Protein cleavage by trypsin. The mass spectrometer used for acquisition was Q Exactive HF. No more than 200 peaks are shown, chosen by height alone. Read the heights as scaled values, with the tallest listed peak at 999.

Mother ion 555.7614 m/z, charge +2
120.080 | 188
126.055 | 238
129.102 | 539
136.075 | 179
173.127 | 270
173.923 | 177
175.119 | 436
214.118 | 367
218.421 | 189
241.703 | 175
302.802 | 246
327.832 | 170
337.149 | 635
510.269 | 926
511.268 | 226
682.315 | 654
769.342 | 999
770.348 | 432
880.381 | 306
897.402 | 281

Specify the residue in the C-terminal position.
Residue: arginine (R).

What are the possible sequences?
GGVQSGDSFTR
Chance of being right: 0.99
Not ruled out: none found

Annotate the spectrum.
y1 175.119, y4 510.269, y6 682.315, y7 769.342, y8 897.402, b3 214.118, y8-NH3 880.381, immonium F 120.080, y7+i 770.348